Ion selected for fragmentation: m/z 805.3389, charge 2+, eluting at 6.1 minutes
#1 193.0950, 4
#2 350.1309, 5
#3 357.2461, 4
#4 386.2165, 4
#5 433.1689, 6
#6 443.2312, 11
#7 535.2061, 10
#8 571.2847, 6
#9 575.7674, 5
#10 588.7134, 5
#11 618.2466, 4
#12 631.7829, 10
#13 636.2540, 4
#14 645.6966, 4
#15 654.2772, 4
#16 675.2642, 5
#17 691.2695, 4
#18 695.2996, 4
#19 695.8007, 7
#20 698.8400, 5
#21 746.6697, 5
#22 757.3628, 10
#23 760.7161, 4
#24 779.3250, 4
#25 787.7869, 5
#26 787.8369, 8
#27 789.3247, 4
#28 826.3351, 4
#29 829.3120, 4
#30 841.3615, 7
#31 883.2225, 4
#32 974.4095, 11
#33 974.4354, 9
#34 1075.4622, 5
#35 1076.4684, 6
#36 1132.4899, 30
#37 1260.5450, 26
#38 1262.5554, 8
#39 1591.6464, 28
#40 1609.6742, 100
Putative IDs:
1. (cam)-YEQGTGC(cam)WQGPNR (prob. 85%)
2. something unlisted (prob. 15%)
Molecular formula: C67H96N22O23S
Monoisotopic mass: 1608.6739 Da
Precursor mass error: -6.6 ppm
Matched intensity: 62%
Backbone bonds with an ion: 9 of 12
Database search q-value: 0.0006
Organism: Mus musculus
Order not shown by the fragments: G6-C7, P11-R13
Marked peaks: {"precursor": 1609.67, "y10": 1132.49, "y11": 1260.55, "y4": 443.23, "y6": 757.36, "b4": 535.21, "y8": 974.44, "y5": 571.28, "y9 iso1": 1076.47, "y9": 1075.46, "b2": 350.13, "b6-H2O": 675.26, "a1": 193.10, "y12(2+)": 695.30, "y3": 386.22, "b5": 636.25, "b5-H2O": 618.25}

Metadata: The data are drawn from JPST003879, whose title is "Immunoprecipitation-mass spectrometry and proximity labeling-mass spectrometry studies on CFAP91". Species sampled: Mus musculus. The sample: method: nanoLC-MS/MS, timsTOF Pro. enzyme=trypsin.